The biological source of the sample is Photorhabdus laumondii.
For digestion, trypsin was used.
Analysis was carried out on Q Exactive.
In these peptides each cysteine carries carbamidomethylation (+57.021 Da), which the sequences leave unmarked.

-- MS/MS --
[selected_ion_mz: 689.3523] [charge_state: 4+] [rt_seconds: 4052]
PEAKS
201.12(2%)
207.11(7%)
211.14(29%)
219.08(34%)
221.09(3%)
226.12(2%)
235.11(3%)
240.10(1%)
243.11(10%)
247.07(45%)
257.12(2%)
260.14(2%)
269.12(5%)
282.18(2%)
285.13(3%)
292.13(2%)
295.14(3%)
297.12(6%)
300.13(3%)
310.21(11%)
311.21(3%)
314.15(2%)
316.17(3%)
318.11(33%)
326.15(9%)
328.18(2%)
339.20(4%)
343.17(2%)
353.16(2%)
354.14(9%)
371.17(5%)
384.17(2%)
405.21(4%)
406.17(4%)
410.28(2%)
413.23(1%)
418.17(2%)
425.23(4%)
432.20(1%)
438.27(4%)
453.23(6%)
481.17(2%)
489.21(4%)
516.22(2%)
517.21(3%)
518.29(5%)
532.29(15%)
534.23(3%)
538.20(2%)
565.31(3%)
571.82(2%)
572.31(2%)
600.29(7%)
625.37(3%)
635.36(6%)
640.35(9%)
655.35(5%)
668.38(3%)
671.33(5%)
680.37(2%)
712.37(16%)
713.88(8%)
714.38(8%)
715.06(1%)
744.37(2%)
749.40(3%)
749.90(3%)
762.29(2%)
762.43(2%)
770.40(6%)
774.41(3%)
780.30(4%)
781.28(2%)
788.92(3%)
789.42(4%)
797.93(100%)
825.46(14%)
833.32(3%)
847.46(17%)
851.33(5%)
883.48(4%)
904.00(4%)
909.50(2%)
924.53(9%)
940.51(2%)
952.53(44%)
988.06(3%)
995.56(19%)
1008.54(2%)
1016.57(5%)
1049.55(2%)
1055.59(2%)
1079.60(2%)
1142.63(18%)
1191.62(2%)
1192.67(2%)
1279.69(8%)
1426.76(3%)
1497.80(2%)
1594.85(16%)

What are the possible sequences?
DMAYGGQGAPLVPAFHFAVLGHLTER
Conf.: 0.99
Runners-up: n/a

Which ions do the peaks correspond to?
internal AY-CO 207.11, internal PL 211.14, a2 219.08, internal YG 221.09, internal GAP 226.12, internal AY 235.11, internal GGQ 243.11, b2 247.07, internal QGA 257.12, internal APL 282.18, internal FH 285.13, internal AYG 292.13, internal GGQG 300.13, internal PLV 310.21, internal PLV iso1 311.21, internal GQGA 314.15, internal PAF 316.17, b3 318.11, y5^2+ 328.18, internal GAPL 339.20, y3 405.21, internal YGGQ 406.17, y7^2+ 413.23, internal FHF 432.20, internal PAFH 453.23, b4 481.17, y4 518.29, y14^3+ 532.29, b5 538.20, y15^3+ 565.31, y10^2+ 571.82, internal PAFHF 600.29, internal PLVPAF 625.37, y17^3+ 635.36, y11^2+ 640.35, y5 655.35, internal PAFHFA 671.33, y6 712.37, y12^2+ 713.88, y12^2+ iso1 714.38, y13^2+ 749.40, y13^2+ iso1 749.90, b8-H2O 762.29, b8 780.30, y14-H2O^2+ 788.92, y14-H2O^2+ iso1 789.42, y14^2+ 797.93, y7 825.46, b9-H2O 833.32, y15^2+ 847.46, b9 851.33, y16^2+ 904.00, y8 924.53, y17^2+ 952.53, y18^2+ 988.06, y9 995.56, y19^2+ 1016.57, y10 1142.63, y11 1279.69, y12 1426.76, y13 1497.80, y14 1594.85

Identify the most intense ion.
The peak at m/z 797.93 comes from y14^2+, that is, the last 14 residues (PAFHFAVLGHLTER), charge 2+.

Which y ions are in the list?
y3, y4, y5, y6, y7, y8, y9, y10, y11, y12, y13, y14, y15, y16, y17, y18 and y19.